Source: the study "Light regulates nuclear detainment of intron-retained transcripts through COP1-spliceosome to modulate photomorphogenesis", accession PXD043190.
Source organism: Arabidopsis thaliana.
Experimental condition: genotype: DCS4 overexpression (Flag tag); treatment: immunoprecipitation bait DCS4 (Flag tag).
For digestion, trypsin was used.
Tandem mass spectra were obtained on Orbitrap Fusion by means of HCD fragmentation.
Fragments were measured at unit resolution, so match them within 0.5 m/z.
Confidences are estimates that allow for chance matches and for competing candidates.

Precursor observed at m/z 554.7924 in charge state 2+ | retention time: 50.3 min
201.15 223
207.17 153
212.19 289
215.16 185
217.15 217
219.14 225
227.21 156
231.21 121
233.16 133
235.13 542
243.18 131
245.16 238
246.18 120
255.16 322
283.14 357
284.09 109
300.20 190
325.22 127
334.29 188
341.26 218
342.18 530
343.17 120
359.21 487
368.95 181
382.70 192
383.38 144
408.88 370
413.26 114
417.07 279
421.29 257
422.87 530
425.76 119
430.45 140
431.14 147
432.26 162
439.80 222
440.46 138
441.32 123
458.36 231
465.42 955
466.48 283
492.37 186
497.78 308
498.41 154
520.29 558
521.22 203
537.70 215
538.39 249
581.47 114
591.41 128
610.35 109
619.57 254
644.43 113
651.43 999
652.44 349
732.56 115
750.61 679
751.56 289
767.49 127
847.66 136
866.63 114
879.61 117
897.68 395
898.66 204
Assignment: NPFVGEPHVL
P(correct): 0.99
Modified residues: none
Molecular formula: C52H77N13O14
Monoisotopic mass: 1107.5713 Da
Precursor mass error: -0.9 ppm
Intensity explained: 42%
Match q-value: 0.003
Measured neutral mass: 1107.570 Da
Residues whose order the peaks leave open: G5-E6, P7-H8, V9-L10
Ions assigned:
201.15 223 unknown
207.17 153 unknown
212.19 289 b2
215.16 185 unknown
217.15 217 unknown
219.14 225 unknown
227.21 156 unknown
231.21 121 y2
233.16 133 unknown
235.13 542 unknown
243.18 131 unknown
245.16 238 unknown
246.18 120 unknown
255.16 322 unknown
283.14 357 unknown
284.09 109 unknown
300.20 190 unknown
325.22 127 unknown
334.29 188 unknown
341.26 218 b3-H2O
342.18 530 b3-NH3
343.17 120 unknown
359.21 487 b3
368.95 181 unknown
382.70 192 unknown
383.38 144 unknown
408.88 370 unknown
413.26 114 unknown
417.07 279 unknown
421.29 257 unknown
422.87 530 unknown
425.76 119 unknown
430.45 140 unknown
431.14 147 unknown
432.26 162 unknown
439.80 222 unknown
440.46 138 unknown
441.32 123 unknown
458.36 231 b4
465.42 955 y4
466.48 283 y4 M+1
492.37 186 unknown
497.78 308 y9^2+
498.41 154 unknown
520.29 558 unknown
521.22 203 unknown
537.70 215 unknown
538.39 249 unknown
581.47 114 unknown
591.41 128 unknown
610.35 109 unknown
619.57 254 unknown
644.43 113 b6
651.43 999 y6
652.44 349 y6 M+1
732.56 115 y7-H2O
750.61 679 y7
751.56 289 y7 M+1
767.49 127 unknown
847.66 136 unknown
866.63 114 unknown
879.61 117 y8-H2O
897.68 395 y8
898.66 204 y8 M+1